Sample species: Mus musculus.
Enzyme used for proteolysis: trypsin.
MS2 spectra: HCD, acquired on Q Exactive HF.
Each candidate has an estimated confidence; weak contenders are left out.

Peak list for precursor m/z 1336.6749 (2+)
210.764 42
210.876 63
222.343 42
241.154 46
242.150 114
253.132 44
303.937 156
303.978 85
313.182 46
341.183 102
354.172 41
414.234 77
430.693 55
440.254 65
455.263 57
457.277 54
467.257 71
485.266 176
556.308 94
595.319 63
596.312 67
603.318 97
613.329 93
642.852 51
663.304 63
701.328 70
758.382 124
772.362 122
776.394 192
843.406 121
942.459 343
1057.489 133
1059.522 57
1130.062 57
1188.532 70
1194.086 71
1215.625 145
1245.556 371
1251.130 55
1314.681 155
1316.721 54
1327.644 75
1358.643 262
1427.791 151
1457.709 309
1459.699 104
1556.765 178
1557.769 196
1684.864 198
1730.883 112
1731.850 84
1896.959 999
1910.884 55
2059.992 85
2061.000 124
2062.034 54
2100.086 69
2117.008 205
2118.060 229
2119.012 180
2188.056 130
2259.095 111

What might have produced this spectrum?
TAIQAAGYPDKVVIGMDVAASEFYR, 99%

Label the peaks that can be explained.
IQ internal at 242.150; PDK internal at 341.183; b(4) at 414.234; a(5) at 457.277; b(5)-H2O at 467.257; b(5) at 485.266; b(6) at 556.308; b(7)-H2O at 595.319; b(7)-NH3 at 596.312; b(7) at 613.329; y(5) at 701.328; b(8)-H2O at 758.382; y(6) at 772.362; b(8) at 776.394; y(7) at 843.406; y(8) at 942.459; y(9) at 1057.489; y(21)²⁺ at 1130.062; y(10) at 1188.532; y(22)²⁺ at 1194.086; b(12) at 1215.625; y(11) at 1245.556; b(13) at 1314.681; precursor-H2O²⁺ at 1327.644; y(12) at 1358.643; b(14) at 1427.791; y(13) at 1457.709; y(14) at 1556.765; y(14) M+1 at 1557.769; y(15) at 1684.864; b(17) at 1730.883; y(17) at 1896.959; y(18) at 2059.992; y(18) M+1 at 2061.000; y(19) at 2117.008; b(22) at 2188.056; y(21) at 2259.095

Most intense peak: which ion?
m/z 1896.959 = y(17); the last 17 residues (PDKVVIGMDVAASEFYR), charge 1+.

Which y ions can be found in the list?
y5, y6, y7, y8, y9, y10, y11, y12, y13, y14, y15, y17, y18, y19, y21 and y22.